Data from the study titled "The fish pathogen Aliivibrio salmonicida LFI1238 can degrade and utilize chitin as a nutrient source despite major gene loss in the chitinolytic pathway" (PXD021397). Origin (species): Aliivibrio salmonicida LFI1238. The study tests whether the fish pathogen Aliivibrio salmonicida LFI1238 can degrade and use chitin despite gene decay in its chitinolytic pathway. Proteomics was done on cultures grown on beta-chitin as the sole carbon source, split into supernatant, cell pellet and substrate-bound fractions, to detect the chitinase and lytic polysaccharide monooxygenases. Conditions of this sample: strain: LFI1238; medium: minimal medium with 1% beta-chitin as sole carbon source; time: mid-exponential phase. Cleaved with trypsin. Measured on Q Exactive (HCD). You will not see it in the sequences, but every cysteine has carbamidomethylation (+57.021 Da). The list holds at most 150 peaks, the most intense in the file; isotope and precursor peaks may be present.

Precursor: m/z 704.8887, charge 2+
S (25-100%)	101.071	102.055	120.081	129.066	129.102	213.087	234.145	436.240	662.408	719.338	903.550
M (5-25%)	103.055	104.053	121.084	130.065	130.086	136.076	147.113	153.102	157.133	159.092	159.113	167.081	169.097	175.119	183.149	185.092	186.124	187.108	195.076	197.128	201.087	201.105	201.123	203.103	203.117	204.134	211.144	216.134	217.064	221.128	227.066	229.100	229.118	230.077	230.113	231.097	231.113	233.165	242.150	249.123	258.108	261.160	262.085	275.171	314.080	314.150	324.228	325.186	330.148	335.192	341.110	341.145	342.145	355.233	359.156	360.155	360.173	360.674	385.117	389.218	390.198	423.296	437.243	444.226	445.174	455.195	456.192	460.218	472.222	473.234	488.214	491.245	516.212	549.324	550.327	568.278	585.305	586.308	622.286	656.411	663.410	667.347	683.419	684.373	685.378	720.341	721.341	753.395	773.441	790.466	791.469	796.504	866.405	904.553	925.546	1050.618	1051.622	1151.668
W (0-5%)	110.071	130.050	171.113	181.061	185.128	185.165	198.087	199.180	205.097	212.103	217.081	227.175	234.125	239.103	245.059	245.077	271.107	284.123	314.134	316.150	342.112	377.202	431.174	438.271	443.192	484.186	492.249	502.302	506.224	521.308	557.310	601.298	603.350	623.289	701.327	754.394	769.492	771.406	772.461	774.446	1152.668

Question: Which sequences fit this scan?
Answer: GAETFLQLITTSK (prob. 99%)

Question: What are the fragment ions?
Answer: 101.07 [a2], 102.06 [imm. E], 120.08 [imm. F], 121.08 [imm. F isotope], 129.07 [b2], 129.10 [y1-H2O], 130.09 [y1-NH3], 147.11 [y1], 216.13 [y2-H2O], 230.11 [a3], 234.15 [y2], 258.11 [b3], 335.19 [y3], 341.15 [b4-H2O], 355.23 [internal LQL], 359.16 [b4], 389.22 [internal FLQ], 436.24 [y4], 437.24 [y4 isotope], 488.21 [b5-H2O], 502.30 [internal FLQL], 506.22 [b5], 549.32 [y5], 550.33 [y5 isotope], 601.30 [b6-H2O], 662.41 [y6], 663.41 [y6 isotope], 772.46 [y7-H2O], 773.44 [y7-NH3], 774.45 [y7-NH3 isotope], 790.47 [y7], 791.47 [y7 isotope], 903.55 [y8], 904.55 [y8 isotope], 1050.62 [y9], 1051.62 [y9 isotope], 1151.67 [y10], 1152.67 [y10 isotope]

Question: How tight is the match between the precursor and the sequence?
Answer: The theoretical value, m/z 704.8877, yields a relative error of +1.3 ppm.

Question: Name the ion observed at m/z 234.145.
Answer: The signal at m/z 234.145 is annotated y2: the last 2 residues (SK), charge 1+.